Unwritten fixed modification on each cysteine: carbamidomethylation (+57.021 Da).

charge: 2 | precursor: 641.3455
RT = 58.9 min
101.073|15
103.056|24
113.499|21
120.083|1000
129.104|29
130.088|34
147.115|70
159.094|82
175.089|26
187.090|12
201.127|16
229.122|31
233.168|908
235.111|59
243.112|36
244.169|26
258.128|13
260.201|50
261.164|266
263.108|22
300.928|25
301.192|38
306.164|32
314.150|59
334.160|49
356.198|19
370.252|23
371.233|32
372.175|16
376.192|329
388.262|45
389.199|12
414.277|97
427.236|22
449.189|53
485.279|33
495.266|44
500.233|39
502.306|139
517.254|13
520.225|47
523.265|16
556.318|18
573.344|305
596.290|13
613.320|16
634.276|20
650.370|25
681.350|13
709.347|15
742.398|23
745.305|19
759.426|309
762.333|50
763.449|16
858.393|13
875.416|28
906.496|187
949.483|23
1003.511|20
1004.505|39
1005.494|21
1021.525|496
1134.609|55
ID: FLDFWANQIK (99%)
Modified residues: none | Elemental formula: C63H88N14O15 | Explained intensity: 90% | Organism: Brochothrix thermosphacta | Precursor neutral mass: 1280.676 Da | Order not fixed by the main ion series: none
Annotation: 101.073 -> Q immonium; 120.083 -> F immonium; 129.104 -> y1-H2O; 130.088 -> y1-NH3; 147.115 -> y1; 159.094 -> W immonium; 201.127 -> LD-CO internal; 229.122 -> LD internal; 233.168 -> a2; 235.111 -> DF-CO internal; 243.112 -> NQ internal; 258.128 -> WA internal; 260.201 -> y2; 261.164 -> b2; 263.108 -> DF internal; 306.164 -> FW-CO internal; 314.150 -> ANQ internal; 334.160 -> FW internal; 356.198 -> NQI internal; 370.252 -> y3-H2O; 371.233 -> y3-NH3; 372.175 -> WAN internal; 376.192 -> b3; 388.262 -> y3; 427.236 -> ANQI internal; 449.189 -> DFW internal; 485.279 -> y4-NH3; 495.266 -> a4; 500.233 -> WANQ internal; 502.306 -> y4; 520.225 -> DFWA internal; 523.265 -> b4; 556.318 -> y5-NH3; 573.344 -> y5; 681.350 -> a5; 709.347 -> b5; 742.398 -> y6-NH3; 759.426 -> y6; 906.496 -> y7; 1003.511 -> y8-H2O; 1004.505 -> y8-NH3; 1021.525 -> y8; 1134.609 -> y9

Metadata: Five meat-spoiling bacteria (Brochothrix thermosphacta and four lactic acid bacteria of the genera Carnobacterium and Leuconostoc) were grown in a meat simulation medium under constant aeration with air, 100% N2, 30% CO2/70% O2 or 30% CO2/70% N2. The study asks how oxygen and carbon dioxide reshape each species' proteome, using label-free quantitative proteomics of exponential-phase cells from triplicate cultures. The sample: material: bacterial cells; medium: meat simulation medium; time: exponential growth phase. Digestion: trypsin. Data were collected with HCD fragmentation on Q Exactive HF-X.